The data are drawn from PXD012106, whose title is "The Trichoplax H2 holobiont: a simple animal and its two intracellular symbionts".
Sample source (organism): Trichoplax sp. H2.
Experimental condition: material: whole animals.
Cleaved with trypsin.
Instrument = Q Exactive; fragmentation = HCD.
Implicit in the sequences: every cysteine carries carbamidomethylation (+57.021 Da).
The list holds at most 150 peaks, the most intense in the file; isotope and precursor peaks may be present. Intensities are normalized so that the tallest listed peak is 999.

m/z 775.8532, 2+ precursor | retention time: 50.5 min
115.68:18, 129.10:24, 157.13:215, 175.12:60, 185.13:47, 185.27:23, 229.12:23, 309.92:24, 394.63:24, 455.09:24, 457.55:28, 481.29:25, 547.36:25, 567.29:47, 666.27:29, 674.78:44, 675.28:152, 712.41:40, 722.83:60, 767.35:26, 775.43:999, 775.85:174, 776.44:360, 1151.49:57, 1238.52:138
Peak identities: y1 = 175.12, y4 = 567.29, y9 = 1151.49, y10 = 1238.52, b2 = 185.13, y11-H2O^2 = 674.78, y11-NH3^2 = 675.28, a2 = 157.13, prec-NH3^2 = 767.35
Putative peptide: AIQSSDMNHQYTR (very likely, 90%)
PTMs: none
Calculated mass: 1549.6943 Da
Error: -1.6 ppm
Bond coverage: 5 of 12
Protein match: Aminotransferase class I/classII large domain-containing protein (TRIADDRAFT_20976, B3RNG4)